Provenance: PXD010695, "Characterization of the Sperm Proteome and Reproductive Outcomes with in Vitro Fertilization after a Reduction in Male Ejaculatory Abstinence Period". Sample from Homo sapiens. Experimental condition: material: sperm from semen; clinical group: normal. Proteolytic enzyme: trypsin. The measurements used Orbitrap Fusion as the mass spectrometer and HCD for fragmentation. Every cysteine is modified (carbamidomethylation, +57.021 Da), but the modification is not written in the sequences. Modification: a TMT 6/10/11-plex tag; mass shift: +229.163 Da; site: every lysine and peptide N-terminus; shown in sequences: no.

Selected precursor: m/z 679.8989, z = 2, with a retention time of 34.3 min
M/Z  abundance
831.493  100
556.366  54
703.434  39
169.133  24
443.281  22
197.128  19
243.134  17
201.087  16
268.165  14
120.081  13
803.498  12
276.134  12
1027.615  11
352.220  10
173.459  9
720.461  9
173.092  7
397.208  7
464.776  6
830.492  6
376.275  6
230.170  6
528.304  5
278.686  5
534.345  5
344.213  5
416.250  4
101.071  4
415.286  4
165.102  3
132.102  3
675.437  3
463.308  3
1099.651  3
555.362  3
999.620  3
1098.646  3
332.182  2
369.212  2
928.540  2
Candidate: NVIFQPVAEL, 99%
Mods: only the fixed ones
Chemical formula: C61[13C]4H104N13[15N]O17
Mass error: +1.8 ppm
Matched intensity: 85%
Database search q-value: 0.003
Protein: ATP-dependent 6-phosphofructokinase, platelet type (PFKP, Q01813)
Residues: 726-735
Annotated peaks: {"Imm-Q": 101.071, "Imm-F": 120.081, "y1": 132.102, "internal-PV-CO": 169.133, "internal-AE-CO": 173.092, "internal-PV": 197.128, "internal-AE": 201.087, "intact tag": 230.170, "y2-H2O": 243.134, "internal-PVA": 268.165, "internal-FQ": 276.134, "y3": 332.182, "b1": 344.213, "internal-PVAE": 397.208, "a2": 415.286, "b2": 443.281, "y5": 528.304, "b3": 556.366, "a4": 675.437, "b4": 703.434, "a5": 803.498, "b5": 831.493, "b6": 928.540, "a7": 999.620, "b7": 1027.615, "b8": 1098.646, "b8 isotope": 1099.651}